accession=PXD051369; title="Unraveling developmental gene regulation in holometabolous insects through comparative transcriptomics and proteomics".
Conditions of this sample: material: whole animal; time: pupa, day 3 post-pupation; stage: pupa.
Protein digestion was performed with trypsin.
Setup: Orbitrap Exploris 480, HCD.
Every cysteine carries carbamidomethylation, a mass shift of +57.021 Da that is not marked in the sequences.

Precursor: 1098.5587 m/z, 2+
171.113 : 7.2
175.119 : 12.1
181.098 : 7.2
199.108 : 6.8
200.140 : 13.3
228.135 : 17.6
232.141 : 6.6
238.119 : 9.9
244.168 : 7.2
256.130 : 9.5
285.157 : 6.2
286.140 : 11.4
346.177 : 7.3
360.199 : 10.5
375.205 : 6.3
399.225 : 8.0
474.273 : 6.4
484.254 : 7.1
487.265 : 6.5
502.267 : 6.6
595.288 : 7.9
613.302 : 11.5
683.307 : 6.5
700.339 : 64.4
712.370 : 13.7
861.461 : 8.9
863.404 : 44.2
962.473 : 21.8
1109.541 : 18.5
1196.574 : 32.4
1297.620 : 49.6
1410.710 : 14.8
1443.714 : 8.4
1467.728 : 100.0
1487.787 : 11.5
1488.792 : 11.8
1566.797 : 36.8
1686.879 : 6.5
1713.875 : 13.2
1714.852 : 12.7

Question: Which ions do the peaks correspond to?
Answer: 175.119: y1, 232.141: y2, 360.199: y3, 700.339: y6, 863.404: y7, 962.473: y8, 1109.541: y9, 1196.574: y10, 1297.620: y11, 1410.710: y12, 1467.728: y13, 1566.797: y14, 1713.875: y15, 228.135: b2, 285.157: b3, 683.307: y6-NH3, 613.302: b6-NH3, 712.370: b7-NH3, 200.140: a2, 171.113: internal LG, 181.098: internal PT-H2O, 199.108: internal PT, 238.119: internal GPT-H2O, 256.130: internal GPT, 346.177: internal PTF, 502.267: internal PTFVG

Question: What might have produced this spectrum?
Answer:
#1 NLGPTFVGLTSFVYPNEQGR (confidence 99%)

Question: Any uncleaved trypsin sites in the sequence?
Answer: None present.

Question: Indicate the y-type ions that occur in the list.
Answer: y1, y2, y3, y6, y7, y8, y9, y10, y11, y12, y13, y14 and y15.

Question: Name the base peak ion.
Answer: At m/z 1467.728 the ion is y13, which denotes the last 13 residues (GLTSFVYPNEQGR), charge 1+.

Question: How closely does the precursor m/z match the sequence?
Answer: Calculated m/z 1098.5578 implies an error of +0.8 ppm.